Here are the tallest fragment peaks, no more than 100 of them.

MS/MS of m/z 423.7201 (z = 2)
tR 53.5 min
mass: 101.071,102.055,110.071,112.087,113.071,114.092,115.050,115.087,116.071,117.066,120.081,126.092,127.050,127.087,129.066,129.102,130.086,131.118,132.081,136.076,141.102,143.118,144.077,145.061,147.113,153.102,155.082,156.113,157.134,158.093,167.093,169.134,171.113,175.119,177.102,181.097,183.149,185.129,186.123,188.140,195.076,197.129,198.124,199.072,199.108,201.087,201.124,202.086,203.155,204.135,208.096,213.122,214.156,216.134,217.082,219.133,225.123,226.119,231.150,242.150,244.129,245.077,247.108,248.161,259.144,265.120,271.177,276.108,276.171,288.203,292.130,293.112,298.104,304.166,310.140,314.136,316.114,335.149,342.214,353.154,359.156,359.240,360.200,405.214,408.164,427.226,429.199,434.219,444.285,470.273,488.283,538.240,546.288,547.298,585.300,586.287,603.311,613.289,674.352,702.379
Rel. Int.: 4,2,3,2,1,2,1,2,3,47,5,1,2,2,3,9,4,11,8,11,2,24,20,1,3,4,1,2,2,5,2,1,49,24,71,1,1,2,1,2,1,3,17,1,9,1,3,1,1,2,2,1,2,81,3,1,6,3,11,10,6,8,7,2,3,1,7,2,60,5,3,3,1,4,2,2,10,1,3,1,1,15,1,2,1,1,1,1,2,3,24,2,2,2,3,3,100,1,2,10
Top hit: (+57.02)-SVDEALR (confidence 85%)
Modified residues: carbamidomethylation on the N-terminus
Elemental formula: C34H59N11O14
Calculated monoisotopic mass: 845.4243 Da
Error: +1.6 ppm
Explained intensity: 46%
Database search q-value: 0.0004
Neutral mass: 845.426 Da
Order taken from the database: none
Labelled peaks: y1 175.119, y2 288.203, y3 359.240, y4 488.283, y5 603.311, y6 702.379, b1 145.061, b2 244.129, b3 359.156, y1-NH3 158.093, y2-NH3 271.177, y3-NH3 342.214, y4-H2O 470.273, y5-H2O 585.300, y5-NH3 586.287, b2-H2O 226.119, a1 117.066, a2 216.134, int AL-CO 157.134, int AL 185.129, int EA 201.087, int DE-CO 217.082, int DE 245.077, int DEA-H2O 298.104, int DEA 316.114, int DEAL 429.199, immonium E 102.055, immonium R-NH3 112.087

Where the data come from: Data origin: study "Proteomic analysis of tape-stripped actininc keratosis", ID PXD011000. Species of origin: Homo sapiens. The sample: material: skin stratum corneum (tape strip); clinical group: actinic keratosis lesion. Proteolytic enzyme: trypsin. Measured on Q Exactive (HCD).